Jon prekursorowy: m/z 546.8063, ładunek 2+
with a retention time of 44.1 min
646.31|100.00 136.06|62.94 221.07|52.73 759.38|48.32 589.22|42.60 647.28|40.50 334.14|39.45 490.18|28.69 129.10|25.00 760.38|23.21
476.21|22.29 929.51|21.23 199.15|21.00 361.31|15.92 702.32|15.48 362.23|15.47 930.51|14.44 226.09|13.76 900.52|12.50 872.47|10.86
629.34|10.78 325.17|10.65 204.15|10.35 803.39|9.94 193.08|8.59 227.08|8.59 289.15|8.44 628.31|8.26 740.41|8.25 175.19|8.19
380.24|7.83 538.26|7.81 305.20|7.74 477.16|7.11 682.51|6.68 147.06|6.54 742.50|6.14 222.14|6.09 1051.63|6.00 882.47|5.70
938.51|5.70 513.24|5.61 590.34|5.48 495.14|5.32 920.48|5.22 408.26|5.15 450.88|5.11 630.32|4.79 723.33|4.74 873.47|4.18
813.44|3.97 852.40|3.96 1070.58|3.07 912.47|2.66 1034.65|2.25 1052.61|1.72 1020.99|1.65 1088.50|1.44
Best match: YGLIGLNGTGK
Match probability: 99%
Formula: C49H81N13O15
Monoisotopic mass: 1091.5975 Da
Error: +0.5 ppm
Bond coverage: 9 of 10
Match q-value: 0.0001
Observed mass: 1091.598 Da
Interpreted peaks:
m/z 129.10: y1-H2O
m/z 147.06: y1
m/z 193.08: a2
m/z 204.15: y2
m/z 221.07: b2
m/z 305.20: y3
m/z 334.14: b3
m/z 380.24: y8^2
m/z 476.21: y5
m/z 477.16: y5 isotope
m/z 589.22: y6
m/z 590.34: y6 isotope
m/z 628.31: y7-H2O
m/z 629.34: y7-NH3
m/z 630.32: y7-NH3 isotope
m/z 646.31: y7
m/z 647.28: y7 isotope
m/z 742.50: y8-NH3
m/z 759.38: y8
m/z 760.38: y8 isotope
m/z 872.47: y9
m/z 873.47: y9 isotope
m/z 912.47: y10-NH3
m/z 929.51: y10
m/z 930.51: y10 isotope

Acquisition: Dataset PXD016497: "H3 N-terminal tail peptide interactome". Sample organism: Xenopus laevis. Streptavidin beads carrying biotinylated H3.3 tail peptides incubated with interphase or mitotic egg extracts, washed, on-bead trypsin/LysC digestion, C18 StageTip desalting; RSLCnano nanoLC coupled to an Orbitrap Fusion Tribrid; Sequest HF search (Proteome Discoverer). Recorded for this sample: material: egg extract; extract: biotinylated H3.3 N-terminal tail peptide pull-down, streptavidin beads. The digestion used trypsin. Precursor fragmentation: HCD. Fragment masses are of low resolution, good to about 0.5 m/z.